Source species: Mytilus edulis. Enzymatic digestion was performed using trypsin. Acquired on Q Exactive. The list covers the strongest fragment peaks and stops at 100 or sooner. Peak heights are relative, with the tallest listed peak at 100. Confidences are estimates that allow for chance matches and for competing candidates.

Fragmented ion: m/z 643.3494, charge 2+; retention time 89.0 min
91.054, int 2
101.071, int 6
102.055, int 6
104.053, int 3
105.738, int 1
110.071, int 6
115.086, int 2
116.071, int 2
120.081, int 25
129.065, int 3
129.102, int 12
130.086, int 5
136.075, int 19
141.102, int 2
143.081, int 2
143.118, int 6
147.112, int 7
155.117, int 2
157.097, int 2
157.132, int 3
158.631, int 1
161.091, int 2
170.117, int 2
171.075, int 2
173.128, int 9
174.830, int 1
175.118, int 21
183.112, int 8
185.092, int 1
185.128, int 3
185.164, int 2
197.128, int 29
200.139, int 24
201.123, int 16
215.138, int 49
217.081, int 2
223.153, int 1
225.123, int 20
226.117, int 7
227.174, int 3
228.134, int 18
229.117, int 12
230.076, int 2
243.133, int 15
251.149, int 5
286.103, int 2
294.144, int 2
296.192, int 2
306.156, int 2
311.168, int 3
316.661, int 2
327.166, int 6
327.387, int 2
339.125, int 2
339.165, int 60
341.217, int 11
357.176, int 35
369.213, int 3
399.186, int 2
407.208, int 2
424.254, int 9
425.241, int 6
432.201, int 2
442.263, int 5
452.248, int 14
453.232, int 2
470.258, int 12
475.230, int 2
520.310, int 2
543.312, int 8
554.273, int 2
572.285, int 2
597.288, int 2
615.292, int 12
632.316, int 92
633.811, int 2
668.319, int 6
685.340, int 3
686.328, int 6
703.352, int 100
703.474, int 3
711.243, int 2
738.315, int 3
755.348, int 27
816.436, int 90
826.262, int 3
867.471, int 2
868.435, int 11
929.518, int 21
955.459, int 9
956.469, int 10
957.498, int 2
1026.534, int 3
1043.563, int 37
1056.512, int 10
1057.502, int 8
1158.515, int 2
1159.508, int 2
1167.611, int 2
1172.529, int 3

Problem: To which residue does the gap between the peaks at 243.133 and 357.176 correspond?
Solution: For a gap of 114.043, the match is asparagine (N), with residue mass 114.043.

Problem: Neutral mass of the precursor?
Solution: The calculation (m/z − 1.00728) × 2 returns 1284.684 Da.

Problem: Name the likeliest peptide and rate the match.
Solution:
1. EINLLAPQTMR: 99%

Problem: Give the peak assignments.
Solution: 175.12 y1, 306.16 y2, 407.21 y3, 632.32 y5, 316.66 y5^2, 703.35 y6, 816.44 y7, 929.52 y8, 1043.56 y9, 243.13 b2, 357.18 b3, 470.26 b4, 615.29 y5-NH3, 685.34 y6-H2O, 686.33 y6-NH3, 1026.53 y9-NH3, 225.12 b2-H2O, 339.17 b3-H2O, 452.25 b4-H2O, 453.23 b4-NH3, 102.06 a1, 215.14 a2, 442.26 a4, 157.13 LA-CO internal, 185.13 LA internal, 200.14 IN-CO internal, 226.12 PQ internal, 227.17 LL internal, 228.13 IN internal, 327.17 PQT internal, 341.22 INL internal, 101.07 imm. Q, 104.05 imm. M

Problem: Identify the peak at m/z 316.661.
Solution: The signal at m/z 316.661 is annotated y5^2: the last 5 residues (PQTMR), charge 2+.

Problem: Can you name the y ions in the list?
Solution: y1, y2, y3, y5, y6, y7, y8 and y9.

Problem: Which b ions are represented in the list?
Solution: b2, b3 and b4.

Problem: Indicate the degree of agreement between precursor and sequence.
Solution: The error is -1.4 ppm, given a calculated m/z of 643.3503.